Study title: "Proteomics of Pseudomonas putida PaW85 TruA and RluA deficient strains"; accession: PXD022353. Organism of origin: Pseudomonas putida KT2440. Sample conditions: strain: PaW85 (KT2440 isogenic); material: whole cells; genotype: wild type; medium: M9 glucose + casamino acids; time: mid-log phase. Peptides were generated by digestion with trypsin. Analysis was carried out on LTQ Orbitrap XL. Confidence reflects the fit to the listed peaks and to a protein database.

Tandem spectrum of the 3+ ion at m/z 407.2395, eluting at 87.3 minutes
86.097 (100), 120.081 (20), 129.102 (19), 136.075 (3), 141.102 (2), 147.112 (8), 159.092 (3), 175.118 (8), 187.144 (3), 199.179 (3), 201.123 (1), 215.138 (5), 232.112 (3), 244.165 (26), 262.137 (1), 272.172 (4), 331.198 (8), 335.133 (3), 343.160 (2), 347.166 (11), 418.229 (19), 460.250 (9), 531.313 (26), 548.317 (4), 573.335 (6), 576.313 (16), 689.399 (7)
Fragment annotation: L/I immonium = 86.097, y2 = 244.165, y5 = 531.313, y4 = 418.229, y1-H2O = 129.102, b6 = 576.313, y1 = 147.112, y3 = 331.198, b7 = 689.399, a6 = 548.317, Y immonium = 136.075, internal YGGG = 335.133, internal LS = 201.123
Best match: KIYGGGILSSPK (confident)
Matched intensity: 75%; Cleavages seen: 6 of 11; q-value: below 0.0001; Source protein: Phenylalanine-4-hydroxylase (phhA, Q88EH3); Location: 177-188; Organism: Pseudomonas putida; Order taken from the database: K1-G6